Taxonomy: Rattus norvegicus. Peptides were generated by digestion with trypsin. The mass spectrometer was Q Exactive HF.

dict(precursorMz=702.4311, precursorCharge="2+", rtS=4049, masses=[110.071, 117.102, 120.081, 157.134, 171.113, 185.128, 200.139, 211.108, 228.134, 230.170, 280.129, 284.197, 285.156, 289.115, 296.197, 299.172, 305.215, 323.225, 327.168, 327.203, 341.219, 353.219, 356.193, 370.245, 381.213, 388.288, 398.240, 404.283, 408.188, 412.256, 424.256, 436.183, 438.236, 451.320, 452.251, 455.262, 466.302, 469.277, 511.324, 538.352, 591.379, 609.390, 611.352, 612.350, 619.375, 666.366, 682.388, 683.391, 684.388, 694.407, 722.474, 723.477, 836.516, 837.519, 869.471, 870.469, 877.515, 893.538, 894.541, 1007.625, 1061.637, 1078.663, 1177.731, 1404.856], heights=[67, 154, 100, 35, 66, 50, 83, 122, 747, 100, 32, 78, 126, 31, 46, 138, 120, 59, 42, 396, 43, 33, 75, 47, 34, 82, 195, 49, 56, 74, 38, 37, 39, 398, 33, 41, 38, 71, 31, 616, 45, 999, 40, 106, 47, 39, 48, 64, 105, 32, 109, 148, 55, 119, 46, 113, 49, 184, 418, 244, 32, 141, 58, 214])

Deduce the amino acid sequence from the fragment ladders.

The precursor has m/z 702.4311 and charge 2+, which gives a neutral mass of 1402.848 Da.

In the y series, reading runs from the C-terminus and begins at water plus a proton (19.018):
y1 451.320: +432.302 = K(+304.21)
y2 538.352: +87.032 = S
y3 609.390: +71.038 = A
y4 722.474: +113.084 = L/I
y5 836.516: +114.042 = N
y6 893.538: +57.022 = G
The last y ion falls 510.32 short of MH+, which corresponds to an open gap

b series | from N-terminus | start H+ (1.007):
b2 228.134: +227.127 = possibly A + R, or L/I + N, or Q + V
b3 327.203: +99.069 = V
b4 398.240: +71.037 = A
b5 511.324: +113.084 = L/I
b7 682.388: +171.064 = possibly G + N

These steps get as far as [gap 227.127]VALGNLASK(tmtpro), leaving the gaps open. I and L are not distinguished.

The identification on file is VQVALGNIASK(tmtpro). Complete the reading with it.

The gap of 227.127 is VQ, calculated 227.127.
Whole peptide: calculated 1402.847 Da, measured 1402.848.

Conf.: confident, 99%
Matched peaks:
157.13 internal-AL-CO
171.11 internal-VA
185.13 internal-AL
200.14 a2
211.11 b2-NH3
228.13 b2
284.20 internal-VAL
285.16 internal-LGN
299.17 internal-QVA
305.22 intact tag
327.20 b3
341.22 internal-VALG
356.19 internal-ALGN
370.25 a4
381.21 b4-NH3
398.24 b4
412.26 internal-QVAL
451.32 y1
511.32 b5
538.35 y2
591.38 y3-H2O
609.39 y3
682.39 b7
722.47 y4
836.52 y5
893.54 y6